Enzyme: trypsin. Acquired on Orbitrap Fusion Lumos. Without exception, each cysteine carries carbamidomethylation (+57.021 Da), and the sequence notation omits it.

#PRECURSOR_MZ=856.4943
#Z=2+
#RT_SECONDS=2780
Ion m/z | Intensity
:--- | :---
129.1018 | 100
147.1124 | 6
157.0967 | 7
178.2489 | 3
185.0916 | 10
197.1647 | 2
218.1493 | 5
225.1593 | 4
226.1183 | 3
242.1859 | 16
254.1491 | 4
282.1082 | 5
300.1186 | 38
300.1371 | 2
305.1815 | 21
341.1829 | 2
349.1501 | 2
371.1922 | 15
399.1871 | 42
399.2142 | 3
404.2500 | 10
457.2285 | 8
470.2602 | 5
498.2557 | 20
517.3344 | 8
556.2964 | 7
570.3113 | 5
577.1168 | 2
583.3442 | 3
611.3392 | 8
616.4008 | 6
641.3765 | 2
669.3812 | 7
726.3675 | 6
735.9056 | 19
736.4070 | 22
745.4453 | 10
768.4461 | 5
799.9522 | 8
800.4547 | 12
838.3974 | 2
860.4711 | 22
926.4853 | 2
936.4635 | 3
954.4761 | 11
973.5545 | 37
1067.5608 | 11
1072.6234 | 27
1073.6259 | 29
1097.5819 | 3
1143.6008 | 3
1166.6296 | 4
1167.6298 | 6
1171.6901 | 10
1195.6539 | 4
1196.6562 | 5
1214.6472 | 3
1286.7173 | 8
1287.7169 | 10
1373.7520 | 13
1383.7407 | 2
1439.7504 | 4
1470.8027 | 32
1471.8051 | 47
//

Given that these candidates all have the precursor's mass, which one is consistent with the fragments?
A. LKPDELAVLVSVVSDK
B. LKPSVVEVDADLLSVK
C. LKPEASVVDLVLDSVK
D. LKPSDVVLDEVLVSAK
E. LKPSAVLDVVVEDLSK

D. For the b and y ions, the match counts are 7 for A, 9 for B, 7 for C, 18 for D and 7 for E.

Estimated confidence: 99%
Matched peaks: 129.1018 = y1-H2O; 147.1124 = y1; 218.1493 = y2; 225.1593 = b2-NH3; 242.1859 = b2; 282.1082 = int PSD-H2O; 300.1186 = int PSD; 305.1815 = y3; 399.1871 = int PSDV; 404.2500 = y4; 457.2285 = int VLDE; 498.2557 = int PSDVV; 517.3344 = y5; 611.3392 = int PSDVVL; 616.4008 = y6; 735.9056 = y14²⁺; 736.4070 = y14²⁺+i; 745.4453 = y7; 799.9522 = y15²⁺; 800.4547 = y15²⁺+i; 860.4711 = y8; 973.5545 = y9; 1072.6234 = y10; 1073.6259 = y10+i; 1171.6901 = y11; 1195.6539 = b11; 1196.6562 = b11+i; 1286.7173 = y12; 1287.7169 = y12+i; 1373.7520 = y13; 1470.8027 = y14; 1471.8051 = y14+i